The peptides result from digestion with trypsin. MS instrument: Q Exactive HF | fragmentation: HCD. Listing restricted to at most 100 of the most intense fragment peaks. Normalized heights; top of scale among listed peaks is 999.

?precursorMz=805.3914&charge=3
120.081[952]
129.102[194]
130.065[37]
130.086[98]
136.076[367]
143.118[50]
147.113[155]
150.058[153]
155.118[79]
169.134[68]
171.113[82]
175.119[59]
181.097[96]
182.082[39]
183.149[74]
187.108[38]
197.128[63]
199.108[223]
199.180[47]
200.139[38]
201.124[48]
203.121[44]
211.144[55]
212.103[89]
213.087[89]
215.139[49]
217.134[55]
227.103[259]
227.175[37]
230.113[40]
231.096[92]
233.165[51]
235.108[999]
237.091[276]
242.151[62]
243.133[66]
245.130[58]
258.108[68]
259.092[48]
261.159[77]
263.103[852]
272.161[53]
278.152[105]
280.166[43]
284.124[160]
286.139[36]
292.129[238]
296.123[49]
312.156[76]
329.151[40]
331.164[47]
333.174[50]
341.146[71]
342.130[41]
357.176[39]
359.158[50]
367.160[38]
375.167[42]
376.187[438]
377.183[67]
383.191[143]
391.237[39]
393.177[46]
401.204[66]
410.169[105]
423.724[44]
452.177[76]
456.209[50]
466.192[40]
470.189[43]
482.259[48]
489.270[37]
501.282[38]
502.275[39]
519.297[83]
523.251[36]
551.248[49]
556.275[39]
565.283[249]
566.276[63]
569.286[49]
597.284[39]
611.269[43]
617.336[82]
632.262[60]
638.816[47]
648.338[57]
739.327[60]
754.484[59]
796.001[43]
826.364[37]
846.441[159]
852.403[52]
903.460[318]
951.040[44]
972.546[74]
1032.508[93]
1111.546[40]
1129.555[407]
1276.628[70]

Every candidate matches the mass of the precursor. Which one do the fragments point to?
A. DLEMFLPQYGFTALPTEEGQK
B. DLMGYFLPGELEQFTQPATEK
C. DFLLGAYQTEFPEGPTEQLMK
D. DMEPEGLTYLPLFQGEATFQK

DFLLGAYQTEFPEGPTEQLMK, labeled C. b and y ions matched in the spectrum: 1 for A, 1 for B, 17 for C and 1 for D.

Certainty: high, 99%
Peak labels:
- 147.113: y1
- 278.152: y2
- 391.237: y3
- 519.297: y4
- 648.338: y5
- 846.441: y7
- 423.724: y7++
- 903.460: y8
- 1032.508: y9
- 1129.555: y10
- 565.283: y10++
- 1276.628: y11
- 638.816: y11++
- 263.103: b2
- 376.187: b3
- 489.270: b4
- 617.336: b6
- 129.102: y1-H2O
- 130.086: y1-NH3
- 501.282: y4-H2O
- 502.275: y4-NH3
- 1111.546: y10-H2O
- 556.275: y10-H2O++
- 235.108: a2
- 143.118: int(LG-CO)
- 171.113: int(LG)
- 181.097: int(PT-H2O)
- 199.108: int(PT)
- 199.180: int(LL-CO)
- 212.103: int(QT-H2O)
- 213.087: int(TE-H2O)
- 217.134: int(FP-CO)
- 227.103: int(PE)
- 227.175: int(LL)
- 230.113: int(QT)
- 231.096: int(TE)
- 233.165: int(FL-CO)
- 242.151: int(QL)
- 245.130: int(FP)
- 258.108: int(EQ)
- 261.159: int(FL)
- 284.124: int(PEG)
- 292.129: int(YQ)
- 341.146: int(QTE-H2O)
- 359.158: int(QTE)
- 375.167: int(YQT-H2O)
- 393.177: int(YQT)
- 456.209: int(PTEQ)
- 611.269: int(PEGPTE)
- 120.081: immonium F
- 136.076: immonium Y